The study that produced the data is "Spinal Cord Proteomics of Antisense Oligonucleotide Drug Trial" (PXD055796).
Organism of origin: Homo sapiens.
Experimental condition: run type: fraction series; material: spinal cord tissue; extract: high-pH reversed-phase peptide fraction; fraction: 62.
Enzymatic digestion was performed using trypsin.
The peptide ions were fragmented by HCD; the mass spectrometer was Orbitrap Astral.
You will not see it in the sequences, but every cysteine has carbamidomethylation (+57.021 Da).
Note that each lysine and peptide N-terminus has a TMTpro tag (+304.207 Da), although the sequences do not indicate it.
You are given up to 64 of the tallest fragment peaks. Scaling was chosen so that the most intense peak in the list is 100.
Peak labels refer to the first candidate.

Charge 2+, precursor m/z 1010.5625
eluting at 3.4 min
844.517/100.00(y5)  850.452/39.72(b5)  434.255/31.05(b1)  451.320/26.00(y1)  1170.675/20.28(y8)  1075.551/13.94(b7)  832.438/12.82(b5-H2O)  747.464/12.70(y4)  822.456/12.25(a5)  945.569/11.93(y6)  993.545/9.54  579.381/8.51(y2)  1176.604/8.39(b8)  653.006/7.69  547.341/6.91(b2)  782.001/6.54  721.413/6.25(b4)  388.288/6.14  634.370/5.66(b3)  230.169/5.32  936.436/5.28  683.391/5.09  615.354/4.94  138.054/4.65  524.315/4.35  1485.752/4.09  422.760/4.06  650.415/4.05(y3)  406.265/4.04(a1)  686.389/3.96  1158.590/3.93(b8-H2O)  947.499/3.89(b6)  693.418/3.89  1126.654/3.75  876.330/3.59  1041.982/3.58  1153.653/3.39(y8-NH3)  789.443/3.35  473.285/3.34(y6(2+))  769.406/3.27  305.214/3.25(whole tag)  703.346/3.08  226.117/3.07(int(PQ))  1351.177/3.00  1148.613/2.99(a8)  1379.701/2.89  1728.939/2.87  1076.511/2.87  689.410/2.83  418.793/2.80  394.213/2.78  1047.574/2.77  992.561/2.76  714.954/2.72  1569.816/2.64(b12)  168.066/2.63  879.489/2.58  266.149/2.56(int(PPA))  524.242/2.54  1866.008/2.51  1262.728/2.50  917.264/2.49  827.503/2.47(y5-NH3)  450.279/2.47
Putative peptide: ELSSEPQTPPAQK - almost certain
Mods: only the fixed ones; Molecular formula: C76[13C]14H148N18[15N]4O29; Calculated monoisotopic mass: 2019.1134 Da; Intensity explained: 71%; Cleavages seen: 12 of 12; From protein: Microtubule-associated protein 1A (MAP1A, P78559); Species: Homo sapiens; Measured neutral mass: 2019.110 Da